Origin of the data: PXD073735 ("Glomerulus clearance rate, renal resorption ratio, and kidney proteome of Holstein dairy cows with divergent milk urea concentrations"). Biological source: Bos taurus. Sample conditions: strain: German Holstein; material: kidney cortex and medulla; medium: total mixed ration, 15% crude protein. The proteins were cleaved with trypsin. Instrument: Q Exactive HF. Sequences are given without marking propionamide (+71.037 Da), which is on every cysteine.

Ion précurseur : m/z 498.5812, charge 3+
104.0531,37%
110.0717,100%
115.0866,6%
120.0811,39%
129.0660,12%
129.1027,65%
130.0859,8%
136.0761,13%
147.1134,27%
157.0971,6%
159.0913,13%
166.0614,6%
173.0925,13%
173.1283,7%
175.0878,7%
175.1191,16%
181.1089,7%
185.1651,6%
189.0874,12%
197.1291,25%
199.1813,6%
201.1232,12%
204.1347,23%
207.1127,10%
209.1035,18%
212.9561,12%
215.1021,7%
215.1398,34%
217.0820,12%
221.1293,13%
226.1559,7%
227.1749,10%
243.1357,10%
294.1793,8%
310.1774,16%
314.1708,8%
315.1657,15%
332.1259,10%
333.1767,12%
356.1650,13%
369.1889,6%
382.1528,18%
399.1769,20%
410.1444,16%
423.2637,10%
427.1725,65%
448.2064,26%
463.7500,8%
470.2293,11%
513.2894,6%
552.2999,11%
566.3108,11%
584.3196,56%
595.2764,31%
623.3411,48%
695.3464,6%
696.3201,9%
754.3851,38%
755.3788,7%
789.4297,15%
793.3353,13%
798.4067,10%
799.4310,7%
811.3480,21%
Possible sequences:
1. KPWTAVDTFDEGK | 99%
Mods: none
Mass error: +1.3 ppm
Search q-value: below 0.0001
Taxon: Bos taurus
Measured neutral mass: 1492.722 Da
Interpreted peaks: imm(F) 120.0811; y1-H2O 129.1027; y1-NH3 130.0859; y1 147.1134; imm(W) 159.0913; y2 204.1347; b2 226.1559; y3-H2O 315.1657; y3 333.1767; y4 448.2064; b4 513.2894; b5-H2O 566.3108; b5 584.3196; y5 595.2764; y6 696.3201; y7-H2O 793.3353; b7 798.4067; y7 811.3480